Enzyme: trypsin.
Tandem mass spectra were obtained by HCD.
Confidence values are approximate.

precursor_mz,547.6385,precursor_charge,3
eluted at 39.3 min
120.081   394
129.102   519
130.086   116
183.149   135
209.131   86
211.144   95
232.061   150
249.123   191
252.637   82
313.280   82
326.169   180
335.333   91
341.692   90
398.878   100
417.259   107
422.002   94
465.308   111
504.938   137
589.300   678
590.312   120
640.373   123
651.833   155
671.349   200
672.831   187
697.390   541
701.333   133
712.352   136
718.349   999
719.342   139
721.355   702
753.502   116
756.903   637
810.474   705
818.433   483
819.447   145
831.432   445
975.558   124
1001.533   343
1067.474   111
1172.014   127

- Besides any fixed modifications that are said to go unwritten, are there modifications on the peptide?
  No reportable modification.

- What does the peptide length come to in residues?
  Residue count: 15.

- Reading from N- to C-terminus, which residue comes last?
  The residue is lysine (K).

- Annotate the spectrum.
  417.26 is y3 +RNK, 209.13 is y3(2+), 589.30 is y5 +GD, 718.35 is y6 +E, 831.43 is y7 +L, 1001.53 is y9 +GL, 651.83 is y12(2+) +DSV, 756.90 is y14(2+) +PL, 504.94 is y14(3+), 640.37 is b6, 697.39 is b7 +G, 810.47 is b8 +L, 129.10 is y1-18, 130.09 is y1-17, 701.33 is y6-17, 183.15 is internal PL-28, 211.14 is internal PL, 326.17 is internal PLD

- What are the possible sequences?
  KPLDSVGLLEGDRNK
ID confidence: 99%
Also possible: nothing close